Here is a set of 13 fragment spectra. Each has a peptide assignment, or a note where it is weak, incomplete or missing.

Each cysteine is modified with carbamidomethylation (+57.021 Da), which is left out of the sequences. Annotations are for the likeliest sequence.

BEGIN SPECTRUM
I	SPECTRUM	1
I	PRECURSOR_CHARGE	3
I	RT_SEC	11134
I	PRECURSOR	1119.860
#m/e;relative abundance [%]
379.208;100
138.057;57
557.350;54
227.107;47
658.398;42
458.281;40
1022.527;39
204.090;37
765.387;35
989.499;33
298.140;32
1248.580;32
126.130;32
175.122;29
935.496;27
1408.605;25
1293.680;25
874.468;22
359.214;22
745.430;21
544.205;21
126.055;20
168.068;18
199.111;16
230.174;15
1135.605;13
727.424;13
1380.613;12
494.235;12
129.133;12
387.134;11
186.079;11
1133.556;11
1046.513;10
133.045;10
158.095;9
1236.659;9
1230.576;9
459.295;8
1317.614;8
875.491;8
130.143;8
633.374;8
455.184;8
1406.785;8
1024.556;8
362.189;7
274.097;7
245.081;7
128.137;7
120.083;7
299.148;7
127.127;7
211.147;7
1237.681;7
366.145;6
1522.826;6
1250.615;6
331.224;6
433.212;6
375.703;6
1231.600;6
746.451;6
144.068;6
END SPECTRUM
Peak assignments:
m/z 175.122: y1
m/z 379.208: y3
m/z 494.235: y4
m/z 765.387: y7
m/z 935.496: y9
m/z 1022.527: y10
m/z 1135.605: y11
m/z 1236.659: y12
m/z 1293.680: y13
m/z 1406.785: y14
m/z 874.468: b8
m/z 1046.513: b10
m/z 1248.580: b12
m/z 1408.605: b13
m/z 158.095: y1-17
m/z 362.189: y3-17
m/z 298.140: PEA internal
m/z 387.134: CPE internal
m/z 433.212: LDGF internal
m/z 544.205: PEAMD internal
m/z 120.083: Imm-F
Best match: TKEVVTSEDGSDCPEAMDLGTLSGIGTLDGFR [90%]
PTMs: only the fixed ones
Matched intensity: 41%
Bonds covered: 14 of 31
Order taken from the database: T1-E8, D9-G10, S11-D12, P14-D18, G24-I25, G26-L28, G30-F31

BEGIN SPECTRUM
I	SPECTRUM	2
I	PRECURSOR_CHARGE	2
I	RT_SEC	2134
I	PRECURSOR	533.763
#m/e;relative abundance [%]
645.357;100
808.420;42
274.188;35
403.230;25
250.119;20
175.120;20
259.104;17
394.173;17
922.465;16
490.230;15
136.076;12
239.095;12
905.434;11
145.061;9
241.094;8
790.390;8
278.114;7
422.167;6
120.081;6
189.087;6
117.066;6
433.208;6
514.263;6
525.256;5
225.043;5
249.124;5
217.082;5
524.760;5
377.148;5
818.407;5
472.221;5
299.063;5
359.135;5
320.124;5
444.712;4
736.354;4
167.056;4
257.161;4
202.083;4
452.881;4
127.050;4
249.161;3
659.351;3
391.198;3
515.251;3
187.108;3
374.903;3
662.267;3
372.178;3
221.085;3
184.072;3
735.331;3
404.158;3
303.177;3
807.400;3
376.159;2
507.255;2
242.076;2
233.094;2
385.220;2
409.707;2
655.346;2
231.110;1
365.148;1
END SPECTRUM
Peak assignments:
m/z 175.120: y1
m/z 274.188: y2
m/z 403.230: y3
m/z 645.357: y5
m/z 808.420: y6
m/z 922.465: y7
m/z 145.061: b2
m/z 259.104: b3
m/z 422.167: b4
m/z 257.161: y2-17
m/z 385.220: y3-18
m/z 514.263: y4-18
m/z 515.251: y4-17
m/z 905.434: y7-17
m/z 127.050: b2-18
m/z 241.094: b3-18
m/z 242.076: b3-17
m/z 404.158: b4-18
m/z 117.066: a2
m/z 231.110: a3
m/z 394.173: a4
m/z 524.760: prec-18(2+)
m/z 184.072: SN-18 internal
m/z 202.083: SN internal
m/z 250.119: NY-28 internal
m/z 278.114: NY internal
m/z 365.148: SNY internal
m/z 372.178: LEE internal
m/z 391.198: NYL internal
m/z 136.076: Imm-Y
Best match: GSNYLEEVR [99%]
PTMs: none
Matched intensity: 72%
Bonds covered: 6 of 8
Order taken from the database: G1-S2, L5-E6

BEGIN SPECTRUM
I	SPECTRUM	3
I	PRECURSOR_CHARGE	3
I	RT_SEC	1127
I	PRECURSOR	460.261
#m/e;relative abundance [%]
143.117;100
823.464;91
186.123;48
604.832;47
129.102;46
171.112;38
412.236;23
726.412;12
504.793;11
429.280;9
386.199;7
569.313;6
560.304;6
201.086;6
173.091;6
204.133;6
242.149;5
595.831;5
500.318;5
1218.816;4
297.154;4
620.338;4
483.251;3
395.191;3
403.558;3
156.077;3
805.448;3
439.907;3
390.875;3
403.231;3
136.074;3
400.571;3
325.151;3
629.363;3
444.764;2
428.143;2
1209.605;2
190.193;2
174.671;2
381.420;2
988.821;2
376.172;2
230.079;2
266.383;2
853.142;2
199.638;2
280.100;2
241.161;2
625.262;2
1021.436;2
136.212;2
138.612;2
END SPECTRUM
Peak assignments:
m/z 204.133: y2
m/z 429.280: y4
m/z 500.318: y5
m/z 629.363: y6
m/z 726.412: y7
m/z 823.464: y8
m/z 412.236: y8(2+)
m/z 504.793: y10(2+)
m/z 569.313: y11(2+)
m/z 604.832: y12(2+)
m/z 403.558: y12(3+)
m/z 171.112: b2
m/z 242.149: b3
m/z 129.102: y1-18
m/z 186.123: y2-18
m/z 805.448: y8-18
m/z 403.231: y8-18(2+)
m/z 560.304: y11-18(2+)
m/z 595.831: y12-18(2+)
m/z 143.117: a2
m/z 173.091: AE-28 internal
m/z 201.086: AE internal
m/z 386.199: AEGK internal
m/z 395.191: PPEA internal
m/z 620.338: PPEAPK internal
Best match: AVAEGKPPEAPKGK [99%]
PTMs: none
Matched intensity: 88%
Bonds covered: 9 of 13
Order taken from the database: A1-V2, G5-K6, P11-K12, G13-K14

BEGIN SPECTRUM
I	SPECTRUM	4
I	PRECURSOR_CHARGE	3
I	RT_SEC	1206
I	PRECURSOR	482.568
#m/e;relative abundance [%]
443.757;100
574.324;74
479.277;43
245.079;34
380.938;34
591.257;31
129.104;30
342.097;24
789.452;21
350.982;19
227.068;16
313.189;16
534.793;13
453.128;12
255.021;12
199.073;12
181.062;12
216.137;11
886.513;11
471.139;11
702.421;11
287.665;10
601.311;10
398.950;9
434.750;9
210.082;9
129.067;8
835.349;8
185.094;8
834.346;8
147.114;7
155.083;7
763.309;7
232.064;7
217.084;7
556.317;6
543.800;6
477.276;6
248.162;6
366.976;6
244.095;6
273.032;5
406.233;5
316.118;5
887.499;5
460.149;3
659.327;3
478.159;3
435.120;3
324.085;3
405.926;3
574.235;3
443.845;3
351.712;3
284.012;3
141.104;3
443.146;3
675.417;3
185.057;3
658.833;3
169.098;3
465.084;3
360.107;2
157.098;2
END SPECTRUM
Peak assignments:
m/z 147.114: y1
m/z 248.162: y2
m/z 406.233: y4
m/z 477.276: y5
m/z 574.324: y6
m/z 287.665: y6(2+)
m/z 702.421: y7
m/z 351.712: y7(2+)
m/z 789.452: y8
m/z 886.513: y9
m/z 443.757: y9(2+)
m/z 479.277: y10(2+)
m/z 543.800: y11(2+)
m/z 601.311: y12(2+)
m/z 658.833: y13(2+)
m/z 245.079: b2
m/z 360.107: b3
m/z 129.104: y1-18
m/z 556.317: y6-18
m/z 434.750: y9-18(2+)
m/z 534.793: y11-18(2+)
m/z 227.068: b2-18
m/z 342.097: b3-18
m/z 471.139: b4-18
m/z 591.257: b12-17(2+)
m/z 217.084: a2
m/z 129.067: AG internal
m/z 141.104: AP-28 internal
m/z 157.098: PS-28 internal
m/z 169.098: AP internal
m/z 185.094: PS internal
m/z 216.137: SK internal
m/z 313.189: PSK internal
m/z 316.118: DEA internal
Best match: EDDEAPSKPAGTTK [99%]
PTMs: none
Matched intensity: 72%
Bonds covered: 12 of 13
Order taken from the database: G11-T12

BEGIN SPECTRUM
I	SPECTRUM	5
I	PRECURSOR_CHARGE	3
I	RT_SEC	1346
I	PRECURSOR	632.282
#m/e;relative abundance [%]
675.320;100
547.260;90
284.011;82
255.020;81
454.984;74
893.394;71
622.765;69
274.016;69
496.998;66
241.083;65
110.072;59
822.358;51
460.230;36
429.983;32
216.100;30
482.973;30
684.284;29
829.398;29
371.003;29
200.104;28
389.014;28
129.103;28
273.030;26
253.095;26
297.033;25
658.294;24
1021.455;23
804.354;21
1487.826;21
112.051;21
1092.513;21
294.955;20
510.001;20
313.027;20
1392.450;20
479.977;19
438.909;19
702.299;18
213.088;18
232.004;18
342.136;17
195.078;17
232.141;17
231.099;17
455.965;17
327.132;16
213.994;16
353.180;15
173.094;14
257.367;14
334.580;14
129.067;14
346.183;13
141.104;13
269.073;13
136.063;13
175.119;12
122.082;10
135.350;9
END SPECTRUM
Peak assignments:
m/z 175.119: y1
m/z 232.141: y2
m/z 346.183: y3
m/z 460.230: y4
m/z 547.260: y5
m/z 675.320: y6
m/z 822.358: y7
m/z 893.394: y8
m/z 1021.455: y9
m/z 702.299: b6
m/z 658.294: y6-17
m/z 804.354: y7-18
m/z 829.398: y8-64
m/z 241.083: b2-18
m/z 684.284: b6-18
m/z 231.099: a2
Best match: EEETNVTAQAM[Oxidation]QSNNGR [99%]
PTMs: oxidation on M11
Matched intensity: 34%
Bonds covered: 10 of 16
Order taken from the database: E1-V6, T7-A8

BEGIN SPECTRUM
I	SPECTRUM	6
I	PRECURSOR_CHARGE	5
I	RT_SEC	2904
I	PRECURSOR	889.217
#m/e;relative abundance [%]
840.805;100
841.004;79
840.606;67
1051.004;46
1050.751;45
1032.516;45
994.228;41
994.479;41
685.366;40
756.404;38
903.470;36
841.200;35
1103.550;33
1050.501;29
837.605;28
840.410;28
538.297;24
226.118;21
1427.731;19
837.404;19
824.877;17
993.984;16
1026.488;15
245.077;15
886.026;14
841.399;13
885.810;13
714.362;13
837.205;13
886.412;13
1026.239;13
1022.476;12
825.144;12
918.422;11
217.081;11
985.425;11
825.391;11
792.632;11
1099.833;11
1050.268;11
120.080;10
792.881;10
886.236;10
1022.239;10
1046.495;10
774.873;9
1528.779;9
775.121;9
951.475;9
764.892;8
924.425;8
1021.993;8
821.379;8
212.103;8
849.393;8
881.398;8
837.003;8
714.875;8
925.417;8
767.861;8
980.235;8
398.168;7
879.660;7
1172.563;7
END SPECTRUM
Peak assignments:
m/z 538.297: y4
m/z 685.366: y5
m/z 756.404: y6
m/z 903.470: y7
m/z 1032.516: y8
m/z 1103.550: y9
m/z 1427.731: y12
m/z 714.362: y12(2+)
m/z 1528.779: y13
m/z 764.892: y13(2+)
m/z 840.410: y37(5+)
m/z 245.077: b2
m/z 217.081: a2
m/z 885.810: prec-17(5+)
m/z 398.168: DPQG internal
m/z 120.080: Imm-F
m/z 840.606: y37(5+) 13C
m/z 840.805: y37(5+) 13C2
m/z 841.004: y37(5+) 13C3
Best match: EDPQGDAAQKTDTSHHDQDHPTFNKITPNLAEFAFSLYR [60%]

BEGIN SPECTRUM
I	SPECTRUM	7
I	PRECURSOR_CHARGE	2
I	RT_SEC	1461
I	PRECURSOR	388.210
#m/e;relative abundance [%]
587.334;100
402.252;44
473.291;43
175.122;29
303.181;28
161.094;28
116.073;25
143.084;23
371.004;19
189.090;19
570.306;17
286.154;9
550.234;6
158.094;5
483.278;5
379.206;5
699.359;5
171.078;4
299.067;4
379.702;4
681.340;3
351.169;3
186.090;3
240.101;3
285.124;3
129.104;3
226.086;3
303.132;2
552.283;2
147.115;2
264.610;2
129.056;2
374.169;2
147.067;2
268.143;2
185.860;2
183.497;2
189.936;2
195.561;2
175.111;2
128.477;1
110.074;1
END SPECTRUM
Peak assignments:
m/z 175.122: y1
m/z 303.181: y2
m/z 402.252: y3
m/z 473.291: y4
m/z 587.334: y5
m/z 189.090: b2
m/z 303.132: b3
m/z 374.169: b4
m/z 158.094: y1-17
m/z 286.154: y2-17
m/z 570.306: y5-17
m/z 171.078: b2-18
m/z 285.124: b3-18
m/z 161.094: a2
m/z 379.206: prec-18(2+)
m/z 379.702: prec-17(2+)
m/z 186.090: NA internal
Best match: STNAVQR [99%]
PTMs: none
Matched intensity: 73%
Bonds covered: 5 of 6
Order taken from the database: S1-T2

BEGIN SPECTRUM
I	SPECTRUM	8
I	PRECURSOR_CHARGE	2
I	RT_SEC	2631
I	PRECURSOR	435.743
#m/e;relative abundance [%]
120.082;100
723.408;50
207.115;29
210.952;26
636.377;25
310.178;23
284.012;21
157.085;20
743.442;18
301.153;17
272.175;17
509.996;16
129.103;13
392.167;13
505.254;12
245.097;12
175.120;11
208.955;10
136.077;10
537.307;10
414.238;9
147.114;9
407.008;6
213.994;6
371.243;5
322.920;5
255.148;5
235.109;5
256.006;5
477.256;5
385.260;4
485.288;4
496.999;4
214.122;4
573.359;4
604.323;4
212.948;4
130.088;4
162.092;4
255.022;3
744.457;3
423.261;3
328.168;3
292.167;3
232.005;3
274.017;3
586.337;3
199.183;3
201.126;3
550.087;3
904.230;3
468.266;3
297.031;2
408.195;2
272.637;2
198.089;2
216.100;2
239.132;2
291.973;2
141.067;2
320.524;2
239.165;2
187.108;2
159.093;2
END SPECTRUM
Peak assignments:
m/z 147.114: y1
m/z 310.178: y2
m/z 423.261: y3
m/z 537.307: y4
m/z 636.377: y5
m/z 723.408: y6
m/z 235.109: b2
m/z 129.103: y1-18
m/z 130.088: y1-17
m/z 292.167: y2-18
m/z 207.115: a2
m/z 187.108: SV internal
m/z 214.122: VN internal
m/z 301.153: SVN internal
m/z 414.238: SVNL internal
m/z 120.082: Imm-F
m/z 136.077: Imm-Y
Best match: FSVNLYK [99%]
PTMs: none
Matched intensity: 51%
Bonds covered: 6 of 6
Order taken from the database: none

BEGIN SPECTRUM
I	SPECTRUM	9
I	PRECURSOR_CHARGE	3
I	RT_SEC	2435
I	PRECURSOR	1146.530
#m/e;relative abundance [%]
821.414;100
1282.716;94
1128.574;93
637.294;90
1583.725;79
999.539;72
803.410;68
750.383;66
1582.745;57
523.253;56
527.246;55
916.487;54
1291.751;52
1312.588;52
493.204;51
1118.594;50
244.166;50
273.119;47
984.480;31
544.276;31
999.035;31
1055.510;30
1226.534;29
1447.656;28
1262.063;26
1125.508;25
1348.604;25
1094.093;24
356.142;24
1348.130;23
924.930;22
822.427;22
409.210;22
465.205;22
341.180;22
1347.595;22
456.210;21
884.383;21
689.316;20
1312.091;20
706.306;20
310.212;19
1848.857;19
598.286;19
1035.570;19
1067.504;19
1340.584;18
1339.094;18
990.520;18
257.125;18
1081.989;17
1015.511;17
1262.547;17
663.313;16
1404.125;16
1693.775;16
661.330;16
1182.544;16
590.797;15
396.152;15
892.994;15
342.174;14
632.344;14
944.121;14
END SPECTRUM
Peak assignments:
m/z 409.210: y3
m/z 523.253: y4
m/z 637.294: y5
m/z 750.383: y6
m/z 821.414: y7
m/z 984.480: y8
m/z 1055.510: y9
m/z 1582.745: y16
m/z 1848.857: y18
m/z 924.930: y18(2+)
m/z 1125.508: y22(2+)
m/z 1226.534: y24(2+)
m/z 1262.063: y25(2+)
m/z 1312.588: y26(2+)
m/z 1447.656: y29(2+)
m/z 1583.725: y32(2+)
m/z 544.276: b6
m/z 803.410: y7-18
m/z 1693.775: y17-18
m/z 1339.094: y27-18(2+)
m/z 341.180: b4-18
m/z 456.210: b5-17
m/z 527.246: b6-17
m/z 598.286: b7-17
m/z 244.166: a3
m/z 257.125: NAA internal
m/z 273.119: SNA internal
Best match: TGISNAAQATASDDASQHQ[Deamidated]GGGGGELAYALNNFDK [80%]; else TGISNAAQATASDDASQHQGGGGGELAYALNNFDK via the M+1 peak [10%]

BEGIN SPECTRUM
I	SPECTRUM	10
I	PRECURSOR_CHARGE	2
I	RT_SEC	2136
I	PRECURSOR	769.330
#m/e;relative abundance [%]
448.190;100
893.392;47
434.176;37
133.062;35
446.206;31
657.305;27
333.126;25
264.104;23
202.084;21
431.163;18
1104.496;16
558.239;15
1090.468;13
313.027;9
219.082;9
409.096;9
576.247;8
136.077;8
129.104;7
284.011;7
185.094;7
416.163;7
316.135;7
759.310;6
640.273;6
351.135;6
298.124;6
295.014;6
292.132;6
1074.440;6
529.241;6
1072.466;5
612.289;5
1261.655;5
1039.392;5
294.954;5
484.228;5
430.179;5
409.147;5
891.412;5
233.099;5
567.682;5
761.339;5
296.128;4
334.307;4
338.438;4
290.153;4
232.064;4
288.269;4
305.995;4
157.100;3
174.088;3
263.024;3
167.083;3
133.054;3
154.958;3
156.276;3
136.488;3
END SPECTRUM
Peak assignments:
m/z 133.062: y1
m/z 264.104: y2
m/z 351.135: y3
m/z 448.190: y4
m/z 576.247: y5
m/z 893.392: y8
m/z 1104.496: y10
m/z 202.084: b2
m/z 333.126: b3
m/z 434.176: b4
m/z 1090.468: b10
m/z 430.179: y4-18
m/z 431.163: y4-17
m/z 558.239: y5-18
m/z 416.163: b4-18
m/z 1072.466: b10-18
m/z 174.088: a2
m/z 157.100: PS-28 internal
m/z 167.083: PS-18 internal
m/z 185.094: PS internal
m/z 219.082: SM internal
m/z 233.099: MT internal
m/z 292.132: YQ internal
m/z 298.124: PSM-18 internal
m/z 316.135: PSM internal
m/z 446.206: PGYQ internal
m/z 657.305: PNPGYQ internal
m/z 136.077: Imm-Y
Best match: NSMTPNPGYQPSMN [99%]
PTMs: none
Matched intensity: 77%
Bonds covered: 9 of 13
Order taken from the database: N1-S2, P5-N6, P7-Y9

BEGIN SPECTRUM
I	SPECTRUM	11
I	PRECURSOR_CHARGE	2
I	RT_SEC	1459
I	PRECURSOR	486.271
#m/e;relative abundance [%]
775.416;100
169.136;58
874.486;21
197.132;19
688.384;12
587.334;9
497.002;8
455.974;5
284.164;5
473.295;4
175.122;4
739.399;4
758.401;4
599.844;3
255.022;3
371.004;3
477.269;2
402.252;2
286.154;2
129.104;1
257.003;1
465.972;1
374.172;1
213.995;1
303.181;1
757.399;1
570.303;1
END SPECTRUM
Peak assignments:
m/z 175.122: y1
m/z 303.181: y2
m/z 402.252: y3
m/z 473.295: y4
m/z 587.334: y5
m/z 688.384: y6
m/z 775.416: y7
m/z 874.486: y8
m/z 197.132: b2
m/z 284.164: b3
m/z 286.154: y2-17
m/z 570.303: y5-17
m/z 757.399: y7-18
m/z 169.136: a2
m/z 477.269: prec-18(2+)
m/z 374.172: STNA internal
Best match: PVSTNAVQR [99%]
PTMs: none
Matched intensity: 87%
Bonds covered: 8 of 8
Order taken from the database: none

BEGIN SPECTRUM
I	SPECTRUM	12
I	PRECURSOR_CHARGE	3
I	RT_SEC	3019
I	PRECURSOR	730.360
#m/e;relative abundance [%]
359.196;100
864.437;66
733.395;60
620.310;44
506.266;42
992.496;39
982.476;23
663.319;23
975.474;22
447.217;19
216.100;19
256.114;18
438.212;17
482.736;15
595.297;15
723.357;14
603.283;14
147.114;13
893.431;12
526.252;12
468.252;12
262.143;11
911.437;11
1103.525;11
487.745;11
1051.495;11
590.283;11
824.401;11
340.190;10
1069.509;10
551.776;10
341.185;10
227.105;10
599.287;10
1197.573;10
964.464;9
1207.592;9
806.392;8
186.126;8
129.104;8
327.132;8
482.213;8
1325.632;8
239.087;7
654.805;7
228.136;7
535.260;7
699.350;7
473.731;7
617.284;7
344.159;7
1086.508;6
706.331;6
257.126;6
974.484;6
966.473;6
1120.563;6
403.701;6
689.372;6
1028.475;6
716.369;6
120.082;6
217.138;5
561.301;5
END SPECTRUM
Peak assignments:
m/z 147.114: y1
m/z 262.143: y2
m/z 359.196: y3
m/z 506.266: y4
m/z 620.310: y5
m/z 733.395: y6
m/z 864.437: y7
m/z 992.496: y8
m/z 1120.563: y9
m/z 1207.592: y10
m/z 982.476: b9
m/z 1069.509: b10
m/z 535.260: b10(2+)
m/z 1197.573: b11
m/z 599.287: b11(2+)
m/z 1325.632: b12
m/z 663.319: b12(2+)
m/z 964.464: b17(2+)
m/z 129.104: y1-18
m/z 341.185: y3-18
m/z 603.283: y5-17
m/z 716.369: y6-17
m/z 974.484: y8-18
m/z 975.474: y8-17
m/z 487.745: y8-18(2+)
m/z 1103.525: y9-17
m/z 551.776: y9-18(2+)
m/z 595.297: y10-18(2+)
m/z 893.431: b8-18
m/z 526.252: b10-18(2+)
m/z 590.283: b11-18(2+)
m/z 654.805: b12-17(2+)
m/z 216.100: SQ internal
m/z 228.136: LN internal
m/z 257.126: QQ internal
m/z 344.159: SQQ internal
m/z 120.082: Imm-F
Best match: [Carbamyl]-PKTPQQTSASQQMLNFPDK [90%]
PTMs: carbamylation on the N-terminus
Matched intensity: 73%
Bonds covered: 10 of 18
Order taken from the database: P1-A9

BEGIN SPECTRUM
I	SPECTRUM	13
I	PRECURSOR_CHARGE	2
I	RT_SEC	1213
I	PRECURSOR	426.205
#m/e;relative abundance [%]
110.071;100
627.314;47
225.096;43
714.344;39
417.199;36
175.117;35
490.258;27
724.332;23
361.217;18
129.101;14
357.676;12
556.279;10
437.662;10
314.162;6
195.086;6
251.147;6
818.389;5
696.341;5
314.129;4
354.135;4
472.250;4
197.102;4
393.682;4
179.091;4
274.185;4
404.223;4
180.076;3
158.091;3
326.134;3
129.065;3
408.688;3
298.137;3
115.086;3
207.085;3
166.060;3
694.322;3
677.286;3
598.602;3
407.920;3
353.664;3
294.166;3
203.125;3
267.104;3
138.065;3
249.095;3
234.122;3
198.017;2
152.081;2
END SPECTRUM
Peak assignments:
m/z 175.117: y1
m/z 274.185: y2
m/z 361.217: y3
m/z 490.258: y4
m/z 627.314: y5
m/z 314.162: y5(2+)
m/z 714.344: y6
m/z 357.676: y6(2+)
m/z 225.096: b2
m/z 158.091: y1-17
m/z 472.250: y4-18
m/z 696.341: y6-18
m/z 207.085: b2-18
m/z 197.102: a2
m/z 417.199: prec-18(2+)
m/z 249.095: HE-18 internal
m/z 267.104: HE internal
m/z 354.135: SHE internal
m/z 110.071: Imm-H
Best match: HSHESVR [99%]
PTMs: none
Matched intensity: 74%
Bonds covered: 6 of 6
Order taken from the database: none

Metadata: Source species: Homo sapiens. Ions fragmented via HCD.